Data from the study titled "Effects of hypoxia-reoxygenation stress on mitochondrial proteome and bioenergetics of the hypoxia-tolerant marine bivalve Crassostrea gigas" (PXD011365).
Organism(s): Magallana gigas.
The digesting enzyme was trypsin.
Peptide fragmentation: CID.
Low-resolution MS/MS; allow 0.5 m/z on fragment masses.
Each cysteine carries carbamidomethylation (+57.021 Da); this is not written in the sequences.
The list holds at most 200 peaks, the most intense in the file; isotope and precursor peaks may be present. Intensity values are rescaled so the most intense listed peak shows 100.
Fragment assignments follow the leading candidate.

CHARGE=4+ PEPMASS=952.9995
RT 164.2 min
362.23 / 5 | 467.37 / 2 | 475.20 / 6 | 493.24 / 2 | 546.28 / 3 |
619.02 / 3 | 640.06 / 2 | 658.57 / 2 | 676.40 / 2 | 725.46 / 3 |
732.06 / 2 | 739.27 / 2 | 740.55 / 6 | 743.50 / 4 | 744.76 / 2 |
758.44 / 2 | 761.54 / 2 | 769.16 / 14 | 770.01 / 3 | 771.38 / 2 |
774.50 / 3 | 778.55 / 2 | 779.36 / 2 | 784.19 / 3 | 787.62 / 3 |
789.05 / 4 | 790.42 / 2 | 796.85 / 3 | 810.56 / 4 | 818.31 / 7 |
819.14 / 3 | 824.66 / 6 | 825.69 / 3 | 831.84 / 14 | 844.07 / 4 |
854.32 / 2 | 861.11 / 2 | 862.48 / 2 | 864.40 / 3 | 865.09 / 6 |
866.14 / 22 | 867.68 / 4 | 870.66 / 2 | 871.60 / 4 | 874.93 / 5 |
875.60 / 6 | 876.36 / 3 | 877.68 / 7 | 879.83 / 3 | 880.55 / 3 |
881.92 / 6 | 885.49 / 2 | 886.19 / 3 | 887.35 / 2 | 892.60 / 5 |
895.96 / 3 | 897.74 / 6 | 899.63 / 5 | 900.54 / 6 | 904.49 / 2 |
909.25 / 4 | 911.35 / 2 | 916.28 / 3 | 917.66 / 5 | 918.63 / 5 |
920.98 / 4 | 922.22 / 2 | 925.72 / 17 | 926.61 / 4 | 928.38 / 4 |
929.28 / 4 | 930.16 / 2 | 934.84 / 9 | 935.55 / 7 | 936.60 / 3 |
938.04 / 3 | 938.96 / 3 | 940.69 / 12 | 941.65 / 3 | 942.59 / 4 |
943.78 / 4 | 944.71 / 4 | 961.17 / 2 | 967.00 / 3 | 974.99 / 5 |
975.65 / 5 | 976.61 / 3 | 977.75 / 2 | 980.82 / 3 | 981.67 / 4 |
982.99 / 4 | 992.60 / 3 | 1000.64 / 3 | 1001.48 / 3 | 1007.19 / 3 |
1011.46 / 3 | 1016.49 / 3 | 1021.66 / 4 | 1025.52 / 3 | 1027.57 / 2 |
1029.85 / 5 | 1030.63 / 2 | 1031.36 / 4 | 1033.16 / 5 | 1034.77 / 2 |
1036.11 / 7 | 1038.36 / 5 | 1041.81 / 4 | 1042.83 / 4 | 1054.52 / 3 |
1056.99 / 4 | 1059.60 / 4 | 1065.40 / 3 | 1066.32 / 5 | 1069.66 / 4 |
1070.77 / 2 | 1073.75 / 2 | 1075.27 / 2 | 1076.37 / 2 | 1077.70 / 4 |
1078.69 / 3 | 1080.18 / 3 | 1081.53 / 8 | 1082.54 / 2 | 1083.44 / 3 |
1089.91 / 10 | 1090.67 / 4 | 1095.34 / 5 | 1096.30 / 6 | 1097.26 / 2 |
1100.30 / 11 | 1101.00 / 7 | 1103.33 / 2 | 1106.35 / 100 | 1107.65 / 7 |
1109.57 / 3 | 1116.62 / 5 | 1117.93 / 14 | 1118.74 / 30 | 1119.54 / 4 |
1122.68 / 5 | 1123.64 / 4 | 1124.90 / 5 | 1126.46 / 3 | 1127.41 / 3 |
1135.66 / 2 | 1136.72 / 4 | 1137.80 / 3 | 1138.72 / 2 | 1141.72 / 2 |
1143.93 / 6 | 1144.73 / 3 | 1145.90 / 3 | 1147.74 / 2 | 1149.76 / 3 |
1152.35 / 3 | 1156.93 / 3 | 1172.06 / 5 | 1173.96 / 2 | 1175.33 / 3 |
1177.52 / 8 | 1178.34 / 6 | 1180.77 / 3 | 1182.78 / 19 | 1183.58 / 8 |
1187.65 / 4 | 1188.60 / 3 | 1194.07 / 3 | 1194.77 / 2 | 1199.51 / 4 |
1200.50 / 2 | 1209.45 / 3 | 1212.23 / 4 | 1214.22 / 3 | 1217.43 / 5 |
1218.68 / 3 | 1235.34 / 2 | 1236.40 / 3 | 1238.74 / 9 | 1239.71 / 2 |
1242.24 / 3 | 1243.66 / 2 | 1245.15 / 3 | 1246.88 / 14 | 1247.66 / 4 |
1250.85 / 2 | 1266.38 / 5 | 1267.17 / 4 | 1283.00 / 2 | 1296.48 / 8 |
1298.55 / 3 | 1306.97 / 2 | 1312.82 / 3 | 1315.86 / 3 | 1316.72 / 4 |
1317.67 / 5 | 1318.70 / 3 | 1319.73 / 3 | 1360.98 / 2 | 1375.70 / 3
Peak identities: 1135.66 [y10]; 769.16 [y14++]; 925.72 [y17++]; 1089.91 [y20++]; 1117.93 [y21++]; 1182.78 [y22++]; 1246.88 [y23++]; 831.84 [y23+++]; 940.69 [y26+++]; 1106.35 [y31+++]; 1177.52 [y33+++]; 493.24 [b4]; 790.42 [b7]; 1316.72 [b12]
Proposed peptides: {"DYTLPLSQAEVVQEGNDVTLVGWGTQVHVLLEVAK at M+1": 0.85}
Formula: C171H271N43O55
Calculated mass: 3806.9731 Da
Matched intensity: 24%
Bond coverage: 11 of 34
Stretches of unproven order: D1-Y2, T3-L4, P5-S7, Q8-A9, E10-V12, N16-V18, T19-V21, G22-T25, Q26-K35